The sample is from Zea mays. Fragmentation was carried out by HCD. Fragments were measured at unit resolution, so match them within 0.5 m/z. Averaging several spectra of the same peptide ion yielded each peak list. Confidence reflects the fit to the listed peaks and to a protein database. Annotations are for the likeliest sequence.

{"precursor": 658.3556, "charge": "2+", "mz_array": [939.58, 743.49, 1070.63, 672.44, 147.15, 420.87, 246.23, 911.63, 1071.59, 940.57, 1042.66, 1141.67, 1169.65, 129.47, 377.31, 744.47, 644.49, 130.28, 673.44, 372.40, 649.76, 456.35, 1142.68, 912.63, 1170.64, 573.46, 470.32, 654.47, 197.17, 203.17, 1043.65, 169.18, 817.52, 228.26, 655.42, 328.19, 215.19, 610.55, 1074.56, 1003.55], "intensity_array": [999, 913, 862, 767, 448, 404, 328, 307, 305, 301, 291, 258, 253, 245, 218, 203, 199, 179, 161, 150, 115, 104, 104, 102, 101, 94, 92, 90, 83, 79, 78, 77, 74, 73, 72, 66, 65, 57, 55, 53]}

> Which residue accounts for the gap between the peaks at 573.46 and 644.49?
gap=71.03; residue=alanine (A); residue mass=71.04

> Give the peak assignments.
* 147.15 = y1 +K
* 246.23 = y2 +V
* 377.31 = y3 +M
* 573.46 = y5 +PV
* 644.49 = y6 +A
* 456.35 = b4
* 672.44 = b6 +TD
* 743.49 = b7 +A
* 372.40 = b7(2+)
* 420.87 = b8(2+) +P
* 939.58 = b9 +V
* 470.32 = b9(2+)
* 1070.63 = b10 +M
* 1169.65 = b11 +V
* 654.47 = b6-H2O
* 1042.66 = a10
* 1141.67 = y11-H2O or a11
* 649.76 = precursor-H2O(2+)
* 673.44 = b6 M+1
* 744.47 = b7 M+1
* 940.57 = b9 M+1
* 1071.59 = b10 M+1
* 1170.64 = b11 M+1

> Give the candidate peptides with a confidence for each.
RAVETDAPVMVK 0.99